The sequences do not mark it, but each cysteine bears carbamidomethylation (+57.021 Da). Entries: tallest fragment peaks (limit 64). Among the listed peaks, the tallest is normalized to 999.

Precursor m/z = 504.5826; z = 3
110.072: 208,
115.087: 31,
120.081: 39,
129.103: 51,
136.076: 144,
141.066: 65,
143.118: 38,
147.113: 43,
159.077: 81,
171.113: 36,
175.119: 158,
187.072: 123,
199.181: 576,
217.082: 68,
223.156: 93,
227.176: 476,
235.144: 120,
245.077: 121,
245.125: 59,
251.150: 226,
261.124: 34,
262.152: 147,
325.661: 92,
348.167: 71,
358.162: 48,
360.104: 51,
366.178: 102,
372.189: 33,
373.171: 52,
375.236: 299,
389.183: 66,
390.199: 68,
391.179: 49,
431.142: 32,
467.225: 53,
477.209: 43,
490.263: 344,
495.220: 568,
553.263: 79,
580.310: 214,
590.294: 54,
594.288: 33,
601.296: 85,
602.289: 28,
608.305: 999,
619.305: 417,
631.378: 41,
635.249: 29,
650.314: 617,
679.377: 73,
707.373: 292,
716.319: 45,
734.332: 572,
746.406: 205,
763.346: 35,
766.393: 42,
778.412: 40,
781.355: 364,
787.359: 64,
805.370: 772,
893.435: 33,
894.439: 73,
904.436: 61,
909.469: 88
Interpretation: HLDELVADEDLSR
How sure: secure, 99%
PTMs: none
Chemical formula: C63H102N18O25
Theoretical neutral mass: 1510.7264 Da
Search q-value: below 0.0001
Organism: Photorhabdus laumondii
Peak assignments:
110.072: 208 = immonium H,
115.087: 31 = ?,
120.081: 39 = ?,
129.103: 51 = ?,
136.076: 144 = ?,
141.066: 65 = ?,
143.118: 38 = internal VA-CO,
147.113: 43 = ?,
159.077: 81 = internal AD-CO,
171.113: 36 = internal VA,
175.119: 158 = y1,
187.072: 123 = internal AD,
199.181: 576 = ?,
217.082: 68 = internal DE-CO,
223.156: 93 = a2,
227.176: 476 = ?,
235.144: 120 = ?,
245.077: 121 = internal DE,
245.125: 59 = y2-NH3,
251.150: 226 = b2,
261.124: 34 = ?,
262.152: 147 = y2,
325.661: 92 = ?,
348.167: 71 = b3-H2O,
358.162: 48 = internal LDE,
360.104: 51 = internal DED,
366.178: 102 = b3,
372.189: 33 = ?,
373.171: 52 = ?,
375.236: 299 = y3,
389.183: 66 = ?,
390.199: 68 = ?,
391.179: 49 = ?,
431.142: 32 = internal ADED,
467.225: 53 = a4,
477.209: 43 = b4-H2O,
490.263: 344 = y4,
495.220: 568 = b4,
553.263: 79 = ?,
580.310: 214 = a5,
590.294: 54 = b5-H2O,
594.288: 33 = ?,
601.296: 85 = y5-H2O,
602.289: 28 = y5-H2O iso1,
608.305: 999 = b5,
619.305: 417 = y5,
631.378: 41 = ?,
635.249: 29 = ?,
650.314: 617 = ?,
679.377: 73 = a6,
707.373: 292 = b6,
716.319: 45 = y6-H2O,
734.332: 572 = y6,
746.406: 205 = ?,
763.346: 35 = ?,
766.393: 42 = ?,
778.412: 40 = b7,
781.355: 364 = ?,
787.359: 64 = y7-H2O,
805.370: 772 = y7,
893.435: 33 = b8,
894.439: 73 = ?,
904.436: 61 = y8,
909.469: 88 = ?
Apparently also in the isolation window: LLMPYQDK (2+), giving y1 147.113, b2 227.176, y3 390.199, y4 553.263, y5 650.314, y6 781.355, y7 894.439

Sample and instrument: Source species: Photorhabdus laumondii. Digestion was done with trypsin. MS/MS acquired on Q Exactive.